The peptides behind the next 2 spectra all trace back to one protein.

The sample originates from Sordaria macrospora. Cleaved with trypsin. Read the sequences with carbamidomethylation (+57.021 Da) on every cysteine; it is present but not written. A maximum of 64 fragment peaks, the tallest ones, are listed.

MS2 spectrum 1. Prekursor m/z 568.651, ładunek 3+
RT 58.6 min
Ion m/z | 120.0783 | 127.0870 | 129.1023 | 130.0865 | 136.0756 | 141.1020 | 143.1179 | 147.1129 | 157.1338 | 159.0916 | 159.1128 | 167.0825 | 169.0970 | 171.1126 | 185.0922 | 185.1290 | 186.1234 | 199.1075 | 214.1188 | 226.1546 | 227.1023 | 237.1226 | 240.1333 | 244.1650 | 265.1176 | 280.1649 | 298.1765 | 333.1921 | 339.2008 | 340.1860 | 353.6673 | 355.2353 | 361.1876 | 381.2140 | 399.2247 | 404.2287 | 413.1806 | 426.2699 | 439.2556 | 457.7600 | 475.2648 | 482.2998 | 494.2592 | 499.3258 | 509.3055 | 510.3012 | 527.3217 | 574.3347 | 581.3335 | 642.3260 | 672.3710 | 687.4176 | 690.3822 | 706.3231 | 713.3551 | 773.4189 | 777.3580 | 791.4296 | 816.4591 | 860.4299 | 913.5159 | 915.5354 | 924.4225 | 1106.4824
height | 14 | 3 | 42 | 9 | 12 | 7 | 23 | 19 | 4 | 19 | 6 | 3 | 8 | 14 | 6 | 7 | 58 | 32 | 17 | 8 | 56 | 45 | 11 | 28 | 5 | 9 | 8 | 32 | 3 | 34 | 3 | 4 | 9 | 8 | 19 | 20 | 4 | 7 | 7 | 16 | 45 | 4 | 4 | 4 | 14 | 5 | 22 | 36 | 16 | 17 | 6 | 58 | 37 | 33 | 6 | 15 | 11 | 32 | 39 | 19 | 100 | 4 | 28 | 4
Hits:
1) TYKPSLTPELVAAWK: 0.99
Fragment annotation:
147.1129,y1
333.1921,y2
404.2287,y3
475.2648,y4
574.3347,y5
687.4176,y6
816.4591,y7
913.5159,y8
265.1176,b2
690.3822,b6
791.4296,b7
129.1023,y1-18
130.0865,y1-17
672.3710,b6-18
773.4189,b7-18
237.1226,a2
143.1179,int(VA-28)
167.0825,int(PS-18)
171.1126,int(VA)
185.0922,int(PS)
199.1075,int(TP)
226.1546,int(KP)
227.1023,int(PE)
280.1649,int(PSL-18)
298.1765,int(PSL)
340.1860,int(PEL)
355.2353,int(LVAA)
399.2247,int(PSLT)
426.2699,int(KPSL)
439.2556,int(PELV)
581.3335,int(PELVAA)
136.0756,Y immonium
159.0916,W immonium

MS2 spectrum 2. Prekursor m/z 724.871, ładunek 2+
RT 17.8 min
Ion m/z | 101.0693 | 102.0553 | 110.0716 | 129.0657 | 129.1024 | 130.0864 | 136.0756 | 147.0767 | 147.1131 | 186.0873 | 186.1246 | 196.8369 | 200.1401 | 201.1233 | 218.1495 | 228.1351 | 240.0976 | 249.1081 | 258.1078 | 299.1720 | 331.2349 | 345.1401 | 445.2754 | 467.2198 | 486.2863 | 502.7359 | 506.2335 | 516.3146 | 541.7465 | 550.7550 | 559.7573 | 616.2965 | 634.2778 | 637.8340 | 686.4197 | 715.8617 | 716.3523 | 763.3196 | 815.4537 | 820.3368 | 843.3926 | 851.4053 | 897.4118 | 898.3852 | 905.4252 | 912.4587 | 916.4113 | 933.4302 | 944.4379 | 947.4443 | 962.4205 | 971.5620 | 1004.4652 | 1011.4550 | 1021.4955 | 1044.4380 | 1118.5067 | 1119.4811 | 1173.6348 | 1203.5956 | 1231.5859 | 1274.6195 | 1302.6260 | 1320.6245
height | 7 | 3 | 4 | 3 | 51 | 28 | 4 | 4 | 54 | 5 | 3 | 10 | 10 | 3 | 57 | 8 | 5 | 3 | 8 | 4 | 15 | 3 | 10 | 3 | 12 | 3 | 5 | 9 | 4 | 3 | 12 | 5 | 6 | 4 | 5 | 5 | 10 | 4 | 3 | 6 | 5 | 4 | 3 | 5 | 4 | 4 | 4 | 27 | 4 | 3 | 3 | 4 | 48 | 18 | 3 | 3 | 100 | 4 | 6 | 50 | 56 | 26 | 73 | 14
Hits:
1) SSTSDREGLANLAK: 0.99
Fragment annotation:
147.1131,y1
218.1495,y2
331.2349,y3
445.2754,y4
516.3146,y5
686.4197,y7
815.4537,y8
971.5620,y9
486.2863,y9^2
1173.6348,y11
637.8340,y12^2
634.2778,b6
763.3196,b7
820.3368,b8
933.4302,b9
467.2198,b9^2
1004.4652,b10
502.7359,b10^2
1118.5067,b11
559.7573,b11^2
1231.5859,b12
616.2965,b12^2
1302.6260,b13
129.1024,y1-18
130.0864,y1-17
200.1401,y2-18
201.1233,y2-17
258.1078,b3-18
345.1401,b4-18
916.4113,b9-17
550.7550,b11-18^2
147.0767,a2
1203.5956,a12
715.8617,prec-18^2
716.3523,prec-17^2
186.0873,int(AN)
228.1351,int(NL)
299.1720,int(LAN)
102.0553,E immonium

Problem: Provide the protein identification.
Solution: Coatomer subunit beta' (SMACR_03013, A0A8S8ZFS9).

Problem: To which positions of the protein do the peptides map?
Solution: SSTSDREGLANLAK (706-719), TYKPSLTPELVAAWK (762-776).

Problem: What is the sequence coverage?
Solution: 29 of 855 residues covered (3%).